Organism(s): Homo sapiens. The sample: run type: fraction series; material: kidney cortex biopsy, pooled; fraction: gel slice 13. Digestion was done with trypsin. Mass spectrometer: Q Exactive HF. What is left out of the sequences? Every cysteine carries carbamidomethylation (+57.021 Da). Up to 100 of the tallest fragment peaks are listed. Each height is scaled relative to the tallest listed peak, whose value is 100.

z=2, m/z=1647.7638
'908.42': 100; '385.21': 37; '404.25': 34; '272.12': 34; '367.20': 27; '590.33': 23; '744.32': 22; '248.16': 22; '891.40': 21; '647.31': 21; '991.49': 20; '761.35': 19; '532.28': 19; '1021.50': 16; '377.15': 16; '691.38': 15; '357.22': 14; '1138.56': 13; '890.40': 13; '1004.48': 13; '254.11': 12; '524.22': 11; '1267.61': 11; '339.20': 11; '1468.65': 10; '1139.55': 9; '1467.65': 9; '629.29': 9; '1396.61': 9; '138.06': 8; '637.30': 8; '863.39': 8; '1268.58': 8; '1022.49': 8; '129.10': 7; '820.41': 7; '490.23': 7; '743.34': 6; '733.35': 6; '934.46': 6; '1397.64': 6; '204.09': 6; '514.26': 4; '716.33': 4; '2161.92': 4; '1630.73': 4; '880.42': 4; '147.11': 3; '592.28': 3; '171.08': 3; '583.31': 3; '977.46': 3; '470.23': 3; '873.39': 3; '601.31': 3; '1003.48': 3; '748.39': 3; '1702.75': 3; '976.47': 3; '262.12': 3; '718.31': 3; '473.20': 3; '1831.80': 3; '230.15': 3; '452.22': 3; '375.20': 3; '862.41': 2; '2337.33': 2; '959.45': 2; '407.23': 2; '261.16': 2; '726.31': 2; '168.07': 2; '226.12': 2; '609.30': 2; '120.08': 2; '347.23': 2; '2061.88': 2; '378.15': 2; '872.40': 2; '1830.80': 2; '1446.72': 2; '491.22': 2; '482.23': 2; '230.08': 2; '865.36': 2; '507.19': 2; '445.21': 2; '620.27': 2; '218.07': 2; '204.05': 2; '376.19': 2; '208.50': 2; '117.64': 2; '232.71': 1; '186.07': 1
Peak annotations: [(147.11, "y1 +K"), (248.16, "y2 +T"), (347.23, "y3 +V"), (404.25, "y4 +G"), (590.33, "y5 +W"), (691.38, "y6 +T"), (820.41, "y7 +E"), (934.46, "y8 +N"), (991.49, "y9 +G"), (1138.56, "y10 +F"), (1267.61, "y11 +E"), (1630.73, "y14 +YAE"), (1830.80, "y16 +EA"), (171.08, "b2 +[+26.0157]-SG"), (272.12, "b3 +T"), (385.21, "b4 +I"), (532.28, "b5 +F"), (647.31, "b6 +D"), (761.35, "b7 +N"), (908.42, "b8 +F"), (1021.50, "b9 +L"), (129.10, "y1-H2O"), (230.15, "y2-H2O"), (254.11, "b3-H2O"), (367.20, "b4-H2O"), (514.26, "b5-H2O"), (629.29, "b6-H2O"), (743.34, "b7-H2O"), (744.32, "b7-NH3"), (890.40, "b8-H2O"), (891.40, "b8-NH3"), (1003.48, "b9-H2O"), (1004.48, "b9-NH3"), (357.22, "a4"), (733.35, "a7"), (880.42, "a8"), (230.08, "int(DN)"), (261.16, "int(IF)"), (262.12, "int(NF)"), (375.20, "int(NFL)"), (377.15, "int(FDN)"), (490.23, "int(IFDN)"), (524.22, "int(FDNF)"), (120.08, "imm F"), (1831.80, "y16 M+1")]
Sequences that fit:
#1 [+26.0157]-SGTIFDNFLITNDEAYAEEFGNETWGVTK (90%)
Calculated mass: 3293.5041 Da
Matched intensity: 77%
Backbone bonds with an ion: 21 of 28
Protein: Calreticulin (CALR, P27797)
Order not shown by the fragments: S1-G2, I10-D13, E14-A15, Y16-E18